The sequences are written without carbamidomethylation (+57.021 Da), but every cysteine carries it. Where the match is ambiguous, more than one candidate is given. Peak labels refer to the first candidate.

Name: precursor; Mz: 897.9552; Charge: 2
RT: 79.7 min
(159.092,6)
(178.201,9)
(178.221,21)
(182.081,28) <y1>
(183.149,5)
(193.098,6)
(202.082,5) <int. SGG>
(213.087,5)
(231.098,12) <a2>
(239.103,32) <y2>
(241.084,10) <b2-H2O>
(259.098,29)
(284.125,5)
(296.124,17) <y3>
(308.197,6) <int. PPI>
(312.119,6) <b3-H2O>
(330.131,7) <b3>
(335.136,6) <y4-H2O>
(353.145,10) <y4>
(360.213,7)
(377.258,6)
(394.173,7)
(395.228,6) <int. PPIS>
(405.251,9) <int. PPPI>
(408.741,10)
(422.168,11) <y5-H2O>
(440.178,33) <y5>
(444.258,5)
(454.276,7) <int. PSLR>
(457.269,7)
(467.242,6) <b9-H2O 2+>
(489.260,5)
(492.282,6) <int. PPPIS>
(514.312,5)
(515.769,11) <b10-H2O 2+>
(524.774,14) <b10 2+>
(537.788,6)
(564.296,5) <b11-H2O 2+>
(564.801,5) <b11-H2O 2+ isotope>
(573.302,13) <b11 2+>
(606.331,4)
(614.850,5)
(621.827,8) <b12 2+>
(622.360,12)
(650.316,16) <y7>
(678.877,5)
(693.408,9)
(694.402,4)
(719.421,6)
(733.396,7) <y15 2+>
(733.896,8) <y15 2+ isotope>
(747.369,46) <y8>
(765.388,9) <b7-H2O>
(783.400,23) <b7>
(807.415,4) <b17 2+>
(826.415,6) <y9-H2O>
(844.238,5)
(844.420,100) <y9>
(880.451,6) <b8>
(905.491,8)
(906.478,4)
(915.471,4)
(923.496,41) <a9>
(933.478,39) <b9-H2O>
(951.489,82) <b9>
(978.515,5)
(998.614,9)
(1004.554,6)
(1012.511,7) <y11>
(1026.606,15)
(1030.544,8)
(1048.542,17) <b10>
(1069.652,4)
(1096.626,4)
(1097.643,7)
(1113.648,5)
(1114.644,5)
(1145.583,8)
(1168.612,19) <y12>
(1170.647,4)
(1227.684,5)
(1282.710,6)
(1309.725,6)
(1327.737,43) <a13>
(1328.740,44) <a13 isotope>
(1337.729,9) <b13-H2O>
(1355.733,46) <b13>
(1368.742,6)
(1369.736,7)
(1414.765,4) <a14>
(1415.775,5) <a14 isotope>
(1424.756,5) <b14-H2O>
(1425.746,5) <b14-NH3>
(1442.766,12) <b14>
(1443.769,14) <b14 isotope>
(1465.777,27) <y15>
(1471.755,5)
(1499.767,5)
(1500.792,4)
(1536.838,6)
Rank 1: EEAPSLRPAPPPISGGGY [0.99]
PTMs: none | Elemental formula: C80H123N21O26 | Theoretical neutral mass: 1793.8948 Da | Precursor mass error: +0.6 ppm | Share of listed intensity explained: 73% | Neutral mass: 1793.896 Da | Specificity: one end was not made by the enzyme | Order taken from the database: E1-A3, P4-L6

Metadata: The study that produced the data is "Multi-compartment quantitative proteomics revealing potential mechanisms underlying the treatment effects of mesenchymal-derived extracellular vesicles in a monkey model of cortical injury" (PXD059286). The sample was sourced from Macaca mulatta. The sample: material: depleted plasma; health: cortical injury of primary motor cortex; time: 14 days after injury (before second infusion). The sample was digested using trypsin. Acquisition details: instrument Orbitrap Fusion Lumos, fragmentation HCD.